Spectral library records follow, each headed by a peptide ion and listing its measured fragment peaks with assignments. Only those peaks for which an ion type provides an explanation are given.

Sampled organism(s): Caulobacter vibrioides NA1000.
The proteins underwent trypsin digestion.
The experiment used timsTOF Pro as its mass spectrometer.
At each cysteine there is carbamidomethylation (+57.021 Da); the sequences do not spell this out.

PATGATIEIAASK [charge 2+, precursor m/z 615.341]
270.144 2 b3
305.180 5 y3
376.221 8 y4
427.253 2 int(IEIA)
452.270 1 y9^2
481.243 4 b6-18
489.301 3 y5
522.285 3 y11-18^2
522.780 3 y11-17^2
531.293 1 y11^2
731.423 4 y7
741.385 5 b8
832.483 9 y8
836.455 2 b9-18
903.511 8 y9
925.511 2 b10
960.532 3 y10
1061.579 19 y11
1132.626 11 y12
1229.673 100 precursor
Confidence in the match: 0.99

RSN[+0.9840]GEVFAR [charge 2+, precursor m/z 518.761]
216.145 1 a2
229.130 1 y2-17
359.165 10 b3
376.204 4 y3-17
393.223 2 y3
545.221 3 b5
644.300 3 b6
678.356 17 y6
763.373 2 a7
791.370 4 b7
793.380 1 y7
862.397 1 b8
880.420 3 y8
1036.516 100 precursor
Confidence in the match: 0.99

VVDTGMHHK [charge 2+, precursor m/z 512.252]
284.176 3 y2
462.721 11 y8^2
463.191 7 int(GMHH)
609.293 19 y5
710.337 17 y6
807.360 18 y7-18
825.370 100 y7
906.440 13 y8-18
924.442 25 y8
Confidence in the match: 0.99

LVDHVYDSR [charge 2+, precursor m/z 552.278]
253.093 4 int(DH)
262.151 22 y2
352.162 4 int(VDH)
437.190 6 y7-18^2
437.687 7 y7-17^2
451.229 3 int(VDHV)
465.243 6 b4
495.740 12 y8^2
536.324 6 a5
540.243 44 y4
543.278 3 precursor-18^2
543.772 4 precursor-17^2
564.321 12 b5
621.304 3 y5-18
639.306 26 y5
758.351 5 y6-18
776.366 44 y6
824.405 3 b7-18
842.407 4 b7
874.373 3 y7-17
891.397 38 y7
1103.550 100 precursor
Confidence in the match: 0.99